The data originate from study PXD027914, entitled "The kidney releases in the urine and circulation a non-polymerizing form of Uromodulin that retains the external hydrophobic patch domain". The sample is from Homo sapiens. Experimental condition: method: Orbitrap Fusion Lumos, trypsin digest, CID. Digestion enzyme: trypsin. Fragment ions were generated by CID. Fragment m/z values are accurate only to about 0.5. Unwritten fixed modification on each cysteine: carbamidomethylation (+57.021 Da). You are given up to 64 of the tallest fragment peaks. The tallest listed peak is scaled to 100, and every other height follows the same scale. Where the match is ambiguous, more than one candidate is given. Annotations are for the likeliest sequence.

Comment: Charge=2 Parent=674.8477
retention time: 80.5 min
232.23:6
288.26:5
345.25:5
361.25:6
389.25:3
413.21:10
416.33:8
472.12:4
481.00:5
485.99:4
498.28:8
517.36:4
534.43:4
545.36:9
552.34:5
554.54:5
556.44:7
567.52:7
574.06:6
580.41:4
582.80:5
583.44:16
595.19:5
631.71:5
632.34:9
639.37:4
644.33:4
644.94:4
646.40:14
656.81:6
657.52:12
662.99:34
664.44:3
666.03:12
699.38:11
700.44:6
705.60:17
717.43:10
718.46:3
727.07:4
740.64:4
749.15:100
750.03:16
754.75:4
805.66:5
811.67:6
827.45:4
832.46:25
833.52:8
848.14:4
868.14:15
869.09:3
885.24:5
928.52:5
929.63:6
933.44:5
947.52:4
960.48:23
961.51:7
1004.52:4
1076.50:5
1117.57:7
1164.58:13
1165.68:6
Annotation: 232.23 y2+ | 345.25 y3+ | 361.25 a4+ | 389.25 b4+ | 416.33 y4+ | 545.36 y5+ | 582.80 y11++ | 632.34 b6+ | 639.37 y12++ | 646.40 y6+ | 666.03 p-H2O++ | 699.38 y7-H2O+ | 717.43 y7+ | 718.46 y7+ 13C | 933.44 b9+ | 960.48 y9+ | 961.51 y9+ 13C | 1004.52 b10+ | 1117.57 b11+ | 1164.58 y11+ | 1165.68 y11+ 13C
Shortlist:
1. ALGFENATQ(deam)ALGR, 98%
Modified residues: deamidation on Q9 | Elemental formula: C58H93N17O20 | Precursor mass error: +1.9 ppm | Share of listed intensity explained: 29% | Bonds covered: 9 of 12 | Protein's organism: Homo sapiens | Order not fixed by the main ion series: G3-F4, E5-N6, G12-R13